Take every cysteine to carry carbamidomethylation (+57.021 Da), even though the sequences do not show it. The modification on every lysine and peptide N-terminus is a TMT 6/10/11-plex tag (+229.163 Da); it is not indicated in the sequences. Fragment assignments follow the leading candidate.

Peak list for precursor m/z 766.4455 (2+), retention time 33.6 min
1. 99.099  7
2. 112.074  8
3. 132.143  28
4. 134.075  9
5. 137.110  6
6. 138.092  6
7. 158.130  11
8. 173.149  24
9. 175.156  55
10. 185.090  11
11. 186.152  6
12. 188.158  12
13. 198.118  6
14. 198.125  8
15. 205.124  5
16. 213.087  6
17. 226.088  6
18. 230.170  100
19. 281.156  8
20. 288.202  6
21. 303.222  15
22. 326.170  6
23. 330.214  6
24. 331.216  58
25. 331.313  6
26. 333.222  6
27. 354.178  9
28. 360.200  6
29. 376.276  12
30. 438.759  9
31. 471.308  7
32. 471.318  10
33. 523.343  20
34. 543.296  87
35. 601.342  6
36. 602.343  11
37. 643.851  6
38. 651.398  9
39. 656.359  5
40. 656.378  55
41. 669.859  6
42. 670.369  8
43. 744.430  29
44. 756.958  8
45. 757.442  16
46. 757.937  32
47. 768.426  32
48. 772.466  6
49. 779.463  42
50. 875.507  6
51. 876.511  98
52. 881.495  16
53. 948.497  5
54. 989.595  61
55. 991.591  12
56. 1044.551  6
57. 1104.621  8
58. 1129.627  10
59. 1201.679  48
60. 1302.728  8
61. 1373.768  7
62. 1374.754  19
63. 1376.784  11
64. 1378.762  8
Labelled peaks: {"185.09": "int PD-CO", "213.09": "int PD", "230.17": "cleaved tag", "303.22": "a(1)", "326.17": "int PDL", "331.22": "b(1)", "354.18": "int PQQ", "376.28": "y(1)", "438.76": "y(5)(2+)", "523.34": "y(2)", "543.30": "b(3)", "601.34": "y(8)(2+)", "651.40": "y(3)", "656.38": "b(4)", "757.44": "precursor-H2O(2+)", "757.94": "precursor-NH3(2+)", "779.46": "y(4)", "876.51": "y(5)", "881.50": "b(6)", "989.60": "y(6)", "1104.62": "y(7)", "1201.68": "y(8)"}
Possible identities:
1. TPDLPQQFK [secure, 99%]
Modifications: only the fixed ones; Formula: C65[13C]8H116N14[15N]2O19; Monoisotopic mass: 1530.8812 Da; Explained intensity: 61%; Cleavages seen: 8 of 8; Precursor neutral mass: 1530.876 Da

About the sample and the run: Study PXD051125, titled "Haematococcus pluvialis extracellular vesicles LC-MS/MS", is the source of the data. The study profiles the proteins of extracellular vesicles isolated from the culture medium of the microalga Haematococcus pluvialis at three growth stages (green vegetative motile, green nonmotile, red nonmotile cyst), grown under high light and sodium acetate stress. Two biological replicates per stage were TMT-labelled, pooled, and fractionated by HPLC before LC-MS/MS. Conditions of this sample: organism: Haematococcus pluvialis; material: extracellular vesicles from culture medium; treatment: high light (350 µmol/m2/s) and sodium acetate (45 mM) stress; extract: exosome protein extraction kit, tryptic peptides; method: TMT labelling, HPLC fractionation, LC-MS/MS. The digestion used trypsin.